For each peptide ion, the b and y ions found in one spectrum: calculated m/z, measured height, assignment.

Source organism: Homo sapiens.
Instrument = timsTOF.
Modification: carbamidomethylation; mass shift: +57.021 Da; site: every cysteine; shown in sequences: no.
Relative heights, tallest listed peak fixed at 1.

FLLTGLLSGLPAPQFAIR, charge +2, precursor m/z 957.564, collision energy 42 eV
{261.160, 0.34} <b(2)>
{288.203, 0.72} <y(2)>
{359.240, 0.70} <y(3)>
{645.397, 0.19} <b(6)>
{731.420, 1.00} <y(6)>
{758.481, 0.17} <b(7)>
{845.513, 0.18} <b(8)>
{899.510, 0.54} <y(8)>
{902.535, 0.42} <b(9)>
{1012.594, 0.26} <y(9)>
{1015.619, 0.27} <b(10)>
{1069.615, 0.39} <y(10)>
{1156.647, 0.24} <y(11)>
{1183.708, 0.24} <b(12)>
{1269.731, 0.20} <y(12)>

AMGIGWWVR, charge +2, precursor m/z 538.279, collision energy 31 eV
{646.346, 0.93} <y(4)>
{703.367, 0.48} <y(5)>
{816.452, 0.69} <y(6)>
{873.473, 1.00} <y(7)>
{1004.513, 0.69} <y(8)>

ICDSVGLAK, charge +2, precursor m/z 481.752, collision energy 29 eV
{218.150, 0.29} <y(2)>
{274.122, 0.30} <b(2)>
{331.234, 0.13} <y(3)>
{388.255, 0.28} <y(4)>
{389.149, 0.36} <b(3)>
{487.324, 0.13} <y(5)>
{574.356, 0.24} <y(6)>
{575.249, 0.09} <b(5)>
{632.271, 0.34} <b(6)>
{689.383, 0.70} <y(7)>
{849.413, 1.00} <y(8)>

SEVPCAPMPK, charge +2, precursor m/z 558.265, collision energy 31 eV
{217.082, 0.31} <b(2)>
{244.166, 0.15} <y(2)>
{316.150, 0.55} <b(3)>
{375.206, 0.08} <y(3)>
{472.259, 0.11} <y(4)>
{543.296, 0.39} <y(5)>
{573.234, 0.16} <b(5)>
{703.327, 0.27} <y(6)>
{800.379, 1.00} <y(7)>
{899.448, 0.16} <y(8)>
{969.417, 0.08} <b(9)>

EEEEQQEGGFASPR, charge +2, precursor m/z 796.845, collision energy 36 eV
{259.092, 0.43} <b(2)>
{272.172, 0.44} <y(2)>
{359.204, 0.43} <y(3)>
{388.135, 0.46} <b(3)>
{430.241, 0.51} <y(4)>
{517.178, 0.38} <b(4)>
{577.309, 0.49} <y(5)>
{634.331, 0.26} <y(6)>
{645.236, 0.35} <b(5)>
{691.352, 1.00} <y(7)>
{773.295, 0.28} <b(6)>
{820.395, 0.31} <y(8)>
{902.337, 0.28} <b(7)>
{948.453, 0.63} <y(9)>
{959.359, 0.36} <b(8)>
{1076.512, 0.57} <y(10)>
{1205.555, 0.25} <y(11)>
{1234.486, 0.22} <b(11)>
{1321.518, 0.22} <b(12)>

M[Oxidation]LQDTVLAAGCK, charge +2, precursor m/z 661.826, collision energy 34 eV
{261.127, 0.80} <b(2)>
{307.143, 0.61} <y(2)>
{504.212, 1.00} <b(4)>
{506.239, 0.57} <y(5)>
{619.323, 0.94} <y(6)>
{704.328, 0.72} <b(6)>
{817.412, 0.60} <b(7)>
{819.439, 0.54} <y(8)>
{934.466, 0.44} <y(9)>
{1062.525, 0.40} <y(10)>

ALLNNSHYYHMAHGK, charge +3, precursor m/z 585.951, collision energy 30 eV
{298.213, 0.07} <b(3)>
{341.193, 0.19} <y(3)>
{412.230, 0.29} <y(4)>
{412.255, 0.14} <b(4)>
{422.200, 0.23} <y(7)^2+>
{457.230, 0.13} <b(8)^2+>
{503.732, 0.14} <y(8)^2+>
{526.298, 0.06} <b(5)>
{543.271, 0.16} <y(5)>
{572.261, 0.27} <y(9)^2+>
{607.291, 0.17} <b(10)^2+>
{613.330, 0.07} <b(6)>
{615.777, 0.45} <y(10)^2+>
{672.799, 0.21} <y(11)^2+>
{672.811, 0.29} <b(11)^2+>
{680.330, 0.33} <y(6)>
{729.820, 0.49} <y(12)^2+>
{750.389, 0.06} <b(7)>
{776.859, 0.11} <b(13)^2+>
{786.362, 1.00} <y(13)^2+>
{805.370, 0.12} <b(14)^2+>
{842.904, 0.45} <y(14)^2+>
{843.393, 0.54} <y(7)>
{913.453, 0.12} <b(8)>
{1006.456, 0.13} <y(8)>
{1143.515, 0.21} <y(9)>
{1230.547, 0.05} <y(10)>
{1344.590, 0.12} <y(11)>
{1344.615, 0.09} <b(11)>

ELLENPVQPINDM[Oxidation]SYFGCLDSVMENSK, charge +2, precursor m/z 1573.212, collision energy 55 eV
{477.230, 0.87} <y(4)>
{794.371, 0.87} <y(7)>
{795.425, 0.47} <b(7)>
{909.398, 0.54} <y(8)>
{923.483, 0.35} <b(8)>
{1133.620, 1.00} <b(10)>
{1182.513, 0.31} <y(10)>
{1239.534, 0.69} <y(11)>

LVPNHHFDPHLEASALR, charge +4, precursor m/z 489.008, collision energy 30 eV
{359.240, 0.33} <y(3)>
{446.272, 0.22} <y(4)>
{448.751, 0.37} <y(8)^2+>
{497.277, 0.36} <y(9)^2+>
{517.309, 0.29} <y(5)>
{561.314, 0.17} <b(5)>
{628.325, 0.35} <y(11)^2+>
{646.352, 0.52} <y(6)>
{696.855, 0.27} <y(12)^2+>
{759.436, 1.00} <y(7)>
{765.384, 0.57} <y(13)^2+>
{822.406, 0.36} <y(14)^2+>
{896.495, 0.23} <y(8)>
{993.548, 0.26} <y(9)>
{1108.575, 0.31} <y(10)>
{1255.643, 0.12} <y(11)>

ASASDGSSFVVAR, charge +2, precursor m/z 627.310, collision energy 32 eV
{246.156, 0.25} <y(2)>
{317.146, 0.27} <b(4)>
{345.224, 0.82} <y(3)>
{432.173, 0.16} <b(5)>
{444.293, 0.59} <y(4)>
{489.194, 0.36} <b(6)>
{576.226, 0.11} <b(7)>
{591.361, 0.42} <y(5)>
{663.258, 0.14} <b(8)>
{678.393, 0.68} <y(6)>
{765.425, 0.42} <y(7)>
{810.326, 0.21} <b(9)>
{822.447, 0.13} <y(8)>
{909.395, 0.33} <b(10)>
{937.474, 1.00} <y(9)>
{1024.506, 0.87} <y(10)>
{1079.500, 0.09} <b(12)>
{1095.543, 0.27} <y(11)>
{1182.575, 0.16} <y(12)>

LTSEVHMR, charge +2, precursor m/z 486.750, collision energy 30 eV
{306.159, 0.11} <y(2)>
{431.214, 0.14} <b(4)>
{443.218, 0.19} <y(3)>
{542.287, 0.49} <y(4)>
{671.329, 0.13} <y(5)>
{758.361, 1.00} <y(6)>
{859.409, 0.07} <y(7)>